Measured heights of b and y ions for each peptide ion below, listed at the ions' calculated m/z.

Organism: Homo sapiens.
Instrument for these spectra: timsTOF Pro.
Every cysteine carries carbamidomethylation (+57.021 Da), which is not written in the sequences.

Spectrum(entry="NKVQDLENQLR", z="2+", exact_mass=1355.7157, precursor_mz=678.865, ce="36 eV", mz=[243.145, 530.305, 585.299, 659.347, 698.383, 772.431, 887.458, 1069.527], intensity=[57, 100, 44, 85, 30, 43, 64, 59], assignment=["b2", "y4", "b5", "y5", "b6", "y6", "y7", "b9"])

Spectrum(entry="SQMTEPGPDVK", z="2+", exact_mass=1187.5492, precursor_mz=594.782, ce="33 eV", mz=[347.138, 577.229, 612.335, 741.378, 842.425, 973.466, 1101.525], intensity=[39, 58, 100, 24, 42, 36, 27], assignment=["b3", "b5", "y6", "y7", "y8", "y9", "y10"])

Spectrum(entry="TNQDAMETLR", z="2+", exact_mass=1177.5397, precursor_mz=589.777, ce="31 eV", mz=[389.251, 518.293, 649.334, 720.371, 835.398, 963.456], intensity=[24, 22, 43, 100, 60, 42], assignment=["y3", "y4", "y5", "y6", "y7", "y8"])

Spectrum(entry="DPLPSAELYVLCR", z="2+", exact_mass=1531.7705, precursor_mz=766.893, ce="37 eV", mz=[326.171, 423.224, 547.302, 581.293, 710.365, 823.420, 823.449, 952.492, 986.483, 1023.529, 1110.561, 1207.614, 1320.698], intensity=[88, 35, 100, 50, 72, 46, 98, 61, 48, 36, 53, 75, 39], assignment=["b3", "b4", "y4", "b6", "y5", "b8", "y6", "y7", "b9", "y8", "y9", "y10", "y11"])

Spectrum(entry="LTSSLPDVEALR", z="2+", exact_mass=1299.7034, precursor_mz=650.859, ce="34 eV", mz=[488.283, 587.351, 702.378, 799.431, 912.515, 999.547, 1086.579], intensity=[49, 70, 100, 47, 47, 36, 80], assignment=["y4", "y5", "y6", "y7", "y8", "y9", "y10"])

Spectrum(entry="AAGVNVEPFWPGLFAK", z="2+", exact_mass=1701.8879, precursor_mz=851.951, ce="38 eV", mz=[299.171, 365.218, 413.214, 512.283, 535.324, 632.377, 641.325, 738.378, 818.456, 885.446, 965.524, 1062.577, 1071.526, 1191.620, 1225.600, 1290.688, 1404.731], intensity=[23, 32, 51, 86, 26, 85, 58, 8, 31, 7, 19, 100, 10, 62, 18, 20, 2], assignment=["b4", "y3", "b5", "b6", "y5", "y6", "b7", "b8", "y7", "b9", "y8", "y9", "b10", "y10", "b12", "y11", "y12"])

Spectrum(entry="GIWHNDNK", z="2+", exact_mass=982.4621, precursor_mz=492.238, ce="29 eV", mz=[261.156, 357.192, 376.183, 490.226, 494.251, 608.294, 627.284, 723.321, 813.364, 837.364], intensity=[76, 10, 40, 62, 15, 21, 62, 56, 100, 17], assignment=["y2", "b3", "y3", "y4", "b4", "b5", "y5", "b6", "y6", "b7"])